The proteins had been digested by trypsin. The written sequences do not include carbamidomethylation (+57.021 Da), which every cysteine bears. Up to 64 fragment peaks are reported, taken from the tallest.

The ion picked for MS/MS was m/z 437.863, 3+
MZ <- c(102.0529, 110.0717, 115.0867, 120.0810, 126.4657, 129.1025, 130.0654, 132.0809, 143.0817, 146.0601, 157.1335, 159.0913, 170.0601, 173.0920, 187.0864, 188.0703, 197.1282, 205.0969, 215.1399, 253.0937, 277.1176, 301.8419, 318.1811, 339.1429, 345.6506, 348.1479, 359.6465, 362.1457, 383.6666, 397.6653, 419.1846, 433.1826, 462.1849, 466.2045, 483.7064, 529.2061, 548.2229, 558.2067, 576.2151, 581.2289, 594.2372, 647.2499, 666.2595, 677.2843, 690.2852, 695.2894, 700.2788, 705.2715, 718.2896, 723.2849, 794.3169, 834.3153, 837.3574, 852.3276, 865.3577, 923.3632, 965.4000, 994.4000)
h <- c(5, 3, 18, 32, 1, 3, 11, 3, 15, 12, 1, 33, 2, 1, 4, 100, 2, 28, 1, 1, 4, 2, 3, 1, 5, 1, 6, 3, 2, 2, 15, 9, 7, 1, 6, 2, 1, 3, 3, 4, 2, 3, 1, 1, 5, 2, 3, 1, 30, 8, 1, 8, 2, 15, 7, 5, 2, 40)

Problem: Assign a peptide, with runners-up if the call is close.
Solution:
1) AAEGHDHFEIW: very high, 99%

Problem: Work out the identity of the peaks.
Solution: {"205.0969": "y1", "318.1811": "y2", "143.0817": "b2", "466.2045": "b5", "581.2289": "b6", "718.2896": "b7", "359.6465": "b7++", "865.3577": "b8", "433.1826": "b8++", "994.4000": "b9", "187.0864": "y1-H2O", "700.2788": "b7-H2O", "115.0867": "a2", "837.3574": "a8", "253.0937": "internal-HD", "277.1176": "internal-FE", "529.2061": "internal-DHFE", "110.0717": "immonium H", "120.0810": "immonium F", "159.0913": "immonium W"}

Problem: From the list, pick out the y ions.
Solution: y1 and y2.

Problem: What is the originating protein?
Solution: Phosphatidylinositol transfer protein SFH5 (SMACR_03640, A0A8S8ZAY3), residues 97 to 107.